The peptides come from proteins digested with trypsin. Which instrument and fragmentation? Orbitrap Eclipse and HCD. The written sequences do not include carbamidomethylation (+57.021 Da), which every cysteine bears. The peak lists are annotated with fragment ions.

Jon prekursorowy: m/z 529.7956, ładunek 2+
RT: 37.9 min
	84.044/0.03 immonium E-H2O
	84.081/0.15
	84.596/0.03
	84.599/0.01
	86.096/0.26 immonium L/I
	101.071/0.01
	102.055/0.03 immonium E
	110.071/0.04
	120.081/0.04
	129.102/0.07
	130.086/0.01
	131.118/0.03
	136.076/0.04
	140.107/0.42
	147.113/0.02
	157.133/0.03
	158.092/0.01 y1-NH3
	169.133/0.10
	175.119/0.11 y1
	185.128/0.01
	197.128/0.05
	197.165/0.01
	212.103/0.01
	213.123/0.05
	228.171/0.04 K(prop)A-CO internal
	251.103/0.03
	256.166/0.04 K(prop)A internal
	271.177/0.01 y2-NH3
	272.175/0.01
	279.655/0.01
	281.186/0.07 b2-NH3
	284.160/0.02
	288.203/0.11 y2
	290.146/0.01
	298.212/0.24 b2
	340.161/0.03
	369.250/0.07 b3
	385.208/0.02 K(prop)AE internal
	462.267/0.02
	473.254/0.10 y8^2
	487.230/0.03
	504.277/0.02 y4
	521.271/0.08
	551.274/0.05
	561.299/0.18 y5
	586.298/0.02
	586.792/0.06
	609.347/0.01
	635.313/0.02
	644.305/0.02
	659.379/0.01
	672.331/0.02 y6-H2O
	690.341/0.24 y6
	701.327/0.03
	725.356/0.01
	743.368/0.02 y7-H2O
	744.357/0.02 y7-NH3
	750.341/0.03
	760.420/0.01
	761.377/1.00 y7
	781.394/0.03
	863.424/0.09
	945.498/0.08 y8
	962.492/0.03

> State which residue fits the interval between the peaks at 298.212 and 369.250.
With a residue mass of 71.037, alanine (A) matches the gap of 71.038.

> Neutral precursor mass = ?
1057.577 Da, which is the difference m/z − 1.00728 multiplied by 2.

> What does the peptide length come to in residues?
Peptide length = 9 residues.

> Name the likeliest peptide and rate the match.
LK(prop)AEGSEIR - 0.90

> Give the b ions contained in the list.
b2 and b3.

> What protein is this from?
Protein disulfide-isomerase (P4HB, P07237, Homo sapiens), residues 70 to 78.